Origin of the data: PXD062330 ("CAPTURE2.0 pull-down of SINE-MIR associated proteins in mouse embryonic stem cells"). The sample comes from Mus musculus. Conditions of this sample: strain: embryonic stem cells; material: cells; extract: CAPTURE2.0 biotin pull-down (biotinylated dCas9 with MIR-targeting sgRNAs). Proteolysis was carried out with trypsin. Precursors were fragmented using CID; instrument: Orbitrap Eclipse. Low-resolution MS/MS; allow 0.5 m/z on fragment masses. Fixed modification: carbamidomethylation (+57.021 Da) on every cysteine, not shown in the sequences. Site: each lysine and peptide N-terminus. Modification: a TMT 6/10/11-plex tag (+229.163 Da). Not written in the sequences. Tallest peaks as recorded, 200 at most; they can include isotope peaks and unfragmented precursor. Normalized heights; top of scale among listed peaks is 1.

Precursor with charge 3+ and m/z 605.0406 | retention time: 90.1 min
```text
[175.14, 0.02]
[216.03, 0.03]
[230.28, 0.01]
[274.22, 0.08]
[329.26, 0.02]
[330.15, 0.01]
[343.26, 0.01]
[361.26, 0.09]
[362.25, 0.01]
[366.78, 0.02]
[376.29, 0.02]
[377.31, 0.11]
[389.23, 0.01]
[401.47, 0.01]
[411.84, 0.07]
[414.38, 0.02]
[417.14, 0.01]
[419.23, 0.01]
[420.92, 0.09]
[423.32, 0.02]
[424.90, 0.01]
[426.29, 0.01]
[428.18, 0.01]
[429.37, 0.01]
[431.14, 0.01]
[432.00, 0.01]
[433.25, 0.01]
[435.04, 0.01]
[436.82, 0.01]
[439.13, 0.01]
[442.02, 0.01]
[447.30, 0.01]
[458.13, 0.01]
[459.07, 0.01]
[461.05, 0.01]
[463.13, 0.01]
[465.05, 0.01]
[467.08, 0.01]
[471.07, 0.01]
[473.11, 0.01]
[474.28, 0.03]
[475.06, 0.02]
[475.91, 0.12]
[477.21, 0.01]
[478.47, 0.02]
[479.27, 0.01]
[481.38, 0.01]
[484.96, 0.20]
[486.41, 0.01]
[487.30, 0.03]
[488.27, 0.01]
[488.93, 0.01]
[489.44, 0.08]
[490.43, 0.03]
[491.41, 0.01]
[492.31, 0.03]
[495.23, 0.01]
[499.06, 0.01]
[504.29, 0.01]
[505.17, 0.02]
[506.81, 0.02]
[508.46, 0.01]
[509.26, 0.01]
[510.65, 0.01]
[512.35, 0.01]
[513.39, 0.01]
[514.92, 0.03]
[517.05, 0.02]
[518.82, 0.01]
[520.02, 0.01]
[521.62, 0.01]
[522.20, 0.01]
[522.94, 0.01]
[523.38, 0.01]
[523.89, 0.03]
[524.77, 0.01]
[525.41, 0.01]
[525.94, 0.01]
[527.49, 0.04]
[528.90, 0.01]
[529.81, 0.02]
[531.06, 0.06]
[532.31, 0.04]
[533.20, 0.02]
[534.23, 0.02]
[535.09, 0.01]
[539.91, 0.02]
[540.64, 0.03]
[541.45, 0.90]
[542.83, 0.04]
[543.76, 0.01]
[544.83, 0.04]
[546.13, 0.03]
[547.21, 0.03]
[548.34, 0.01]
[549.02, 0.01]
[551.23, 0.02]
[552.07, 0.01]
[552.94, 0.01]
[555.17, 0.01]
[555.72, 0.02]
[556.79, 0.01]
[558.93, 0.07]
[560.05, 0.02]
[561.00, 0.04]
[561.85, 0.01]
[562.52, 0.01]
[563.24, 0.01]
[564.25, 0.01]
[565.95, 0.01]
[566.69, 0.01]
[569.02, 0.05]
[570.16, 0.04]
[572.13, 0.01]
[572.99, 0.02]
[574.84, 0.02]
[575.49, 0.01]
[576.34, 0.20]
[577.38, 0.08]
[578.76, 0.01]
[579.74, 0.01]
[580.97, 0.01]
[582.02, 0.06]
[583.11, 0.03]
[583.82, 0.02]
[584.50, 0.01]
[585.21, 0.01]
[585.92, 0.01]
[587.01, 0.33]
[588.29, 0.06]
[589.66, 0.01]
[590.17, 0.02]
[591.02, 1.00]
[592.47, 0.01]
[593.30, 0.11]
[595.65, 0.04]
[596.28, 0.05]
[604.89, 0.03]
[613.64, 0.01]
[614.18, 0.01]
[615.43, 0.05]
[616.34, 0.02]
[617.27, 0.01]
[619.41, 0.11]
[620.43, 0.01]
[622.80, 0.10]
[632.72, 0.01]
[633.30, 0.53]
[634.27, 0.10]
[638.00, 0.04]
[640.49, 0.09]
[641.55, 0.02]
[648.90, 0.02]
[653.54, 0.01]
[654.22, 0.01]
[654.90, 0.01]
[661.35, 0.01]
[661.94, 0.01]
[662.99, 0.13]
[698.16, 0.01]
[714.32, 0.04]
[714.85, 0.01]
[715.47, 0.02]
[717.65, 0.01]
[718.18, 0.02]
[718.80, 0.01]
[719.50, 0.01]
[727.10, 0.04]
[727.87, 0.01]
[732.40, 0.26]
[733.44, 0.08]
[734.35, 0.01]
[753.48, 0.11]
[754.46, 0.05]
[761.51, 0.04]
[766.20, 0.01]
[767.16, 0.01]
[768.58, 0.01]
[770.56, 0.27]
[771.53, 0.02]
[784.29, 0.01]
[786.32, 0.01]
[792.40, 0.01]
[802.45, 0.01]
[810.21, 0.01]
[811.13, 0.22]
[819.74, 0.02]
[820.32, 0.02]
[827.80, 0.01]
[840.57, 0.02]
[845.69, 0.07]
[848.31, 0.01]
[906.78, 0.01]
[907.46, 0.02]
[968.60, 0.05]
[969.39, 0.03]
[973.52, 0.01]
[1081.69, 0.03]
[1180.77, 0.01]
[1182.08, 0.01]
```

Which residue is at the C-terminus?
Arginine (R)

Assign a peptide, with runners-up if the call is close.
#1 LALLLSQLVGSQSVR (firm, 99%)

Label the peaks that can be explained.
175.14 → y1
274.22 → y2
361.26 → y3
362.25 → y3 isotope
366.78 → y7++
377.31 → b5++
420.92 → b6++
423.32 → y8++
475.91 → b7-H2O++
484.96 → b7++
487.30 → y9++
489.44 → y4
490.43 → y4 isotope
527.49 → b3
531.06 → y10++
541.45 → b8++
576.34 → y5
577.38 → y5 isotope
587.01 → y11++
591.02 → b9++
615.43 → y6-H2O
616.34 → y6-H2O isotope
619.41 → b10++
633.30 → y6
634.27 → y6 isotope
640.49 → b4
641.55 → b4 isotope
662.99 → b11++
732.40 → y7
733.44 → y7 isotope
753.48 → b5
754.46 → b5 isotope
770.56 → b13++
811.13 → b14-H2O++
968.60 → b7
1081.69 → b8